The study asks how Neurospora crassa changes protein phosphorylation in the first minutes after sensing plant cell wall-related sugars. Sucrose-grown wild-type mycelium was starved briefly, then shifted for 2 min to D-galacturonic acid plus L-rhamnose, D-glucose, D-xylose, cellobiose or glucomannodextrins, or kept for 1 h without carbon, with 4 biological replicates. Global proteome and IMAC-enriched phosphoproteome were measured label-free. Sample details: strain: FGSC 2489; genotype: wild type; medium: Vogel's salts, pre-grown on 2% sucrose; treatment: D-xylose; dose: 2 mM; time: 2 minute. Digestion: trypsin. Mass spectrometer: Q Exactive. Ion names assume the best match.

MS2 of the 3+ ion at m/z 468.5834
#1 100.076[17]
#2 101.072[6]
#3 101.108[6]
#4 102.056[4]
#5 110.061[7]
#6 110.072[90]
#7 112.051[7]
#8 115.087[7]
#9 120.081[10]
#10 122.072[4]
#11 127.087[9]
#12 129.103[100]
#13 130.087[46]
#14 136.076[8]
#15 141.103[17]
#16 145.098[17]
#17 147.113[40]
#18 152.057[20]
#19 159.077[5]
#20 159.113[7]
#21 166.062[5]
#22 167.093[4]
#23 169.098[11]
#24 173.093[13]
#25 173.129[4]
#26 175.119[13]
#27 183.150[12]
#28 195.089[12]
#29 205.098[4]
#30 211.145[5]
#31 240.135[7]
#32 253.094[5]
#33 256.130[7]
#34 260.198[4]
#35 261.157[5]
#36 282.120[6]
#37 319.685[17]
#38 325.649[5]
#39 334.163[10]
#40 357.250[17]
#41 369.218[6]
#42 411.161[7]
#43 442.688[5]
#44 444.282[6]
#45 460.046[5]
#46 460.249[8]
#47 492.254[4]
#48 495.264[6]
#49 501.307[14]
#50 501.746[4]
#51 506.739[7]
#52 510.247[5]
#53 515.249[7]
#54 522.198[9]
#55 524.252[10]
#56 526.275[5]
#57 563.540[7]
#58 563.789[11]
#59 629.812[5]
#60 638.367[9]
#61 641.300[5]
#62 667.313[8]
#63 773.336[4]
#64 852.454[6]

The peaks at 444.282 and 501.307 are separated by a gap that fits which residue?
Taking the difference yields 57.025, in agreement with glycine (G), residue mass 57.021.

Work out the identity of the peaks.
ion	m/z
y1+ +K	147.11
y2+ +L	260.20
y3+ +P	357.25
y4+ +S	444.28
y5+ +G	501.31
y6+ +H	638.37
y6++	319.69
y7++ +V	369.22
y8+ +D	852.45
y9++ +H	495.26
b6+	667.31
b6++	334.16
b10++	524.25
y1-H2O+	129.10
y1-NH3+	130.09
y12-NH3++	629.81
b2-NH3+	240.14
b2-H2O++	120.08
b6-NH3++	325.65
b10-H2O++	515.25
a1+	101.11
int. GT	159.08
int. HG-CO	167.09
int. PL-CO	183.15
int. HG	195.09
int. PL	211.15
int. HD	253.09
int. HGS	282.12
int. GTHD	411.16
imm(Q)	101.07
imm(H)	110.07

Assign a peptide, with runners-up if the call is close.
1) KQGTHDVHGSPLK (99%)

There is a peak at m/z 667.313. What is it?
m/z 667.313 = b6+; the first 6 residues (KQGTHD), charge 1+.

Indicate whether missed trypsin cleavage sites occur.
1, on the C-terminal side of K1.

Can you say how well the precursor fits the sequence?
Error in ppm: -2.4 (calculated m/z 468.5845).

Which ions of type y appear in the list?
y1, y2, y3, y4, y5, y6, y7, y8 and y9.